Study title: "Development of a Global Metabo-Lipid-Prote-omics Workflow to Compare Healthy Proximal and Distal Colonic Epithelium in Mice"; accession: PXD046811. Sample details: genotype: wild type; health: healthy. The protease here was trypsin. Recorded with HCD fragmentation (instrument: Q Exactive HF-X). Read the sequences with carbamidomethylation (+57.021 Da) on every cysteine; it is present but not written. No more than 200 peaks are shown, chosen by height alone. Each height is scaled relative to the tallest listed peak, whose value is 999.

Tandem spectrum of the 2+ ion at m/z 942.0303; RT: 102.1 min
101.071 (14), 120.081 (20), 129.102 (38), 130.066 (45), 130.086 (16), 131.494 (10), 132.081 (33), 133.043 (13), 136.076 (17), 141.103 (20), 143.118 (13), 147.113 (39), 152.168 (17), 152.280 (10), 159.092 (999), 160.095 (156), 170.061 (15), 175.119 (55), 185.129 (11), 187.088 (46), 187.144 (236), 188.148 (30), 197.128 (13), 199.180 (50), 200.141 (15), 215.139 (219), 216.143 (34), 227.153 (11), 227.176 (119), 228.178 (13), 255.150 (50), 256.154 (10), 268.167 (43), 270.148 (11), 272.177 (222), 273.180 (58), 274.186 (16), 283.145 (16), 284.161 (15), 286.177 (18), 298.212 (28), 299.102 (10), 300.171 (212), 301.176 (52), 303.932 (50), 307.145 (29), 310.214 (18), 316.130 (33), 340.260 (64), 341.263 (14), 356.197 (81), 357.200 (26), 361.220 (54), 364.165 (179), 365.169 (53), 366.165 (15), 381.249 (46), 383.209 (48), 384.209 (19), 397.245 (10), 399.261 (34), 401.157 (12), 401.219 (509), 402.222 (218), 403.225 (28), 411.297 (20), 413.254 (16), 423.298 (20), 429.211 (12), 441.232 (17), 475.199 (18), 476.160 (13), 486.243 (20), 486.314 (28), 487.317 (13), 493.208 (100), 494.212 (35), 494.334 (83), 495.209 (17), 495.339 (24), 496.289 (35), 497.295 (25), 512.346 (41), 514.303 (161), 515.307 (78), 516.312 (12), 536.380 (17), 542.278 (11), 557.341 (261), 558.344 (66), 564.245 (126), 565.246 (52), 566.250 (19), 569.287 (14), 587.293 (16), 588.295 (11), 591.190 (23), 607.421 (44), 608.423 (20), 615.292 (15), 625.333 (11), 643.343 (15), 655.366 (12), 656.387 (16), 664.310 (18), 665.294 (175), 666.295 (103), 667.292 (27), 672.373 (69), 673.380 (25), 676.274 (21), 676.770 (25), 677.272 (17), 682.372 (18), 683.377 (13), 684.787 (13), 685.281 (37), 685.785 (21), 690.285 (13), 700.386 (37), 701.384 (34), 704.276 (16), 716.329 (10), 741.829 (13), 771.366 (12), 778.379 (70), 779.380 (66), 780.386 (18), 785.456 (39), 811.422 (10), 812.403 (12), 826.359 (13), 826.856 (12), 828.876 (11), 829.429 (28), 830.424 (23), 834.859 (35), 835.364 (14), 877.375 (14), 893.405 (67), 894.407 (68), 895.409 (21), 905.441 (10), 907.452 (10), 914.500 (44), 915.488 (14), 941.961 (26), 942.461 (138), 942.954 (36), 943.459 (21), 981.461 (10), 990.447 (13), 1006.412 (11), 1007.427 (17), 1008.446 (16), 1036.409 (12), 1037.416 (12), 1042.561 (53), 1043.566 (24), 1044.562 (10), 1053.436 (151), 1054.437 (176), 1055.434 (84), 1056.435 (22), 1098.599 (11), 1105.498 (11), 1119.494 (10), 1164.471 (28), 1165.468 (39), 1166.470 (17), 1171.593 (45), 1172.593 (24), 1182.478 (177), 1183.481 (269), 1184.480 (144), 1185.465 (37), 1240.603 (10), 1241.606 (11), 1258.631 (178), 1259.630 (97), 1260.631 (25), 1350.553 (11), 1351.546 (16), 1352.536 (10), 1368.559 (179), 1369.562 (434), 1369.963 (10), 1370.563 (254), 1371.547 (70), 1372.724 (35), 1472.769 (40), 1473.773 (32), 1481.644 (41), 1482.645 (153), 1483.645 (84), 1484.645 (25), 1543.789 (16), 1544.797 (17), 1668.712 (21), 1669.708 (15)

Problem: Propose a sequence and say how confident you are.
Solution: LLLATISEQELDPVSVR
Conf.: firm, 99%
Close rivals: none found

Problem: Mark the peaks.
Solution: 175.12 is y1; 361.22 is y3; 557.34 is y5; 672.37 is y6; 785.46 is y7; 914.50 is y8; 1042.56 is y9; 1171.59 is y10; 1258.63 is y11; 1472.77 is y13; 1543.79 is y14; 227.18 is b2; 340.26 is b3; 411.30 is b4; 512.35 is b5; 1098.60 is b10; 1240.60 is y11-H2O; 1241.61 is y11-NH3; 494.33 is b5-H2O; 607.42 is b6-H2O; 199.18 is a2; 101.07 is immonium Q; 228.18 is b2 M+1; 341.26 is b3 M+1; 495.34 is b5-H2O M+1; 558.34 is y5 M+1; 608.42 is b6-H2O M+1; 673.38 is y6 M+1; 1043.57 is y9 M+1; 1044.56 is y9 M+2; 1172.59 is y10 M+1; 1259.63 is y11 M+1; 1260.63 is y11 M+2; 1473.77 is y13 M+1; 1544.80 is y14 M+1
Likely co-fragmented peptide: TLWLWECDITAEGCK, charge 2, m/z 941.43; its peaks: 147.11 is y1; 215.14 is b2; 307.15 is y2; 364.17 is y3; 401.22 is b3; 493.21 is y4; 514.30 is b4; 564.25 is y5; 665.29 is y6; 700.39 is b5; 778.38 is y7; 829.43 is b6; 893.41 is y8; 1053.44 is y9; 1182.48 is y10; 1368.56 is y11; 1481.64 is y12